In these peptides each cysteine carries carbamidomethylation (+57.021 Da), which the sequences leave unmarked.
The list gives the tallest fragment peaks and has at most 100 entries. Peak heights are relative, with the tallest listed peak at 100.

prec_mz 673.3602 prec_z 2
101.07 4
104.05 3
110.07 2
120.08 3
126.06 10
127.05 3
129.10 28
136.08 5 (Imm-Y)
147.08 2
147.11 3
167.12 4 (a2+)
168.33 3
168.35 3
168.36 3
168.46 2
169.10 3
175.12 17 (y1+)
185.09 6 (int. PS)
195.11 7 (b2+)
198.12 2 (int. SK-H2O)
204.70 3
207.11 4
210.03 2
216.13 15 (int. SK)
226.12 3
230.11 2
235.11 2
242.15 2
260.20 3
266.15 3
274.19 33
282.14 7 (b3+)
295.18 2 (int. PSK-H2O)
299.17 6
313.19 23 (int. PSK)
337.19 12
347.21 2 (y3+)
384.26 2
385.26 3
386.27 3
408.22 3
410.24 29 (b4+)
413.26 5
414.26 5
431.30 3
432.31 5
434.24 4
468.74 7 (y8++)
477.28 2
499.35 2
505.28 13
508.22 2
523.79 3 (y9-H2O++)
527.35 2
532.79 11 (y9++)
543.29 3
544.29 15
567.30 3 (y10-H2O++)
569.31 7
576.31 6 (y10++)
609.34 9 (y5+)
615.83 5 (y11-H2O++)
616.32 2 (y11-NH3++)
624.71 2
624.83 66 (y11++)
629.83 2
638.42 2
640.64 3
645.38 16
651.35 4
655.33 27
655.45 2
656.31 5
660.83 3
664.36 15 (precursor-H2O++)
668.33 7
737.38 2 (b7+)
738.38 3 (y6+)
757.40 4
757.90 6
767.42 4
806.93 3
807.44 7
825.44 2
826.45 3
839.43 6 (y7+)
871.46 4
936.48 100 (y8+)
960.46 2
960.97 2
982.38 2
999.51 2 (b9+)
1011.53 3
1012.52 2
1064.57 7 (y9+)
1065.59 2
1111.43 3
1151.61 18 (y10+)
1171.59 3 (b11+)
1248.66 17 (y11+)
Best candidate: PPSKPTEYVTAR
Posterior probability: 99%
Chemical formula: C60H96N16O19 | Monoisotopic mass: 1344.7038 Da | Intensity explained: 54% | Cleavages seen: 9 of 11 | Protein: Titin (TTN, Q8WZ42) | Position in protein: 20103-20114 | Taxon: Homo sapiens | Precursor neutral mass: 1344.706 Da | Order not fixed by the main ion series: Y8-V9, T10-A11

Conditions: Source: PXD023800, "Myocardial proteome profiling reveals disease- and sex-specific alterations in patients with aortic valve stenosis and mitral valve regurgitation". The sample was obtained from Homo sapiens. Experimental condition: run type: pooled QC; method: Q Exactive HF-X, label-free data-dependent acquisition, unfractionated. The digestion used trypsin. The peptide ions were fragmented by HCD.